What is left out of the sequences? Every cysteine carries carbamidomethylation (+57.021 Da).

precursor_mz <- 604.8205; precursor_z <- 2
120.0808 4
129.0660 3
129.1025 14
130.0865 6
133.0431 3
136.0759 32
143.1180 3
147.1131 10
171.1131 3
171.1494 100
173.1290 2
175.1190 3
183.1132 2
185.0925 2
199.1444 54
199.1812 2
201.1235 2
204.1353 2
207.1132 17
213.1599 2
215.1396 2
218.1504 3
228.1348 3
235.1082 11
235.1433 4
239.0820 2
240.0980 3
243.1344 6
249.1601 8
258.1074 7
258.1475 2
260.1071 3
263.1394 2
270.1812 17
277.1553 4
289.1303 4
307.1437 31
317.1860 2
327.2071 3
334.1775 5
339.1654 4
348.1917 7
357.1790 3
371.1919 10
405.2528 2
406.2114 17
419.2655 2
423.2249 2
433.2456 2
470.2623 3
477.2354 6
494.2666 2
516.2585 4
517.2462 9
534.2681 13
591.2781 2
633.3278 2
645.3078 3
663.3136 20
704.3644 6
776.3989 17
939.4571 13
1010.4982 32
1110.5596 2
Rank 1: VVAYIEQVCK
Probability: 99%
Mods: only the fixed ones | Error: -0.5 ppm | Share of listed intensity explained: 90% | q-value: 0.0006 | Observed mass: 1207.626 Da
Annotated peaks:
129.1025  y1-H2O
130.0865  y1-NH3
133.0431  imm(C(cam))
136.0759  imm(Y)
143.1180  internal VA-CO
147.1131  y1
171.1131  internal VA
171.1494  a2
199.1444  b2
207.1132  internal AY-CO
215.1396  internal IE-CO
228.1348  internal QV
235.1082  internal AY
240.0980  internal EQ-H2O
243.1344  internal IE
249.1601  internal YI-CO
258.1074  internal EQ
260.1071  internal VC
270.1812  b3
277.1553  internal YI
307.1437  y2
334.1775  internal VAY
339.1654  internal EQV-H2O
348.1917  internal AYI
357.1790  internal EQV
371.1919  internal IEQ
405.2528  a4
406.2114  y3
433.2456  b4
470.2623  internal IEQV
477.2354  internal AYIE
516.2585  y4-H2O
517.2462  y4-NH3
534.2681  y4
645.3078  y5-H2O
663.3136  y5
776.3989  y6
939.4571  y7
1010.4982  y8

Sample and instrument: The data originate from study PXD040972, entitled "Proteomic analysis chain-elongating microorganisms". The protein sample was treated with trypsin for digestion. The mass spectrometer used was Q Exactive, with HCD as the fragmentation method.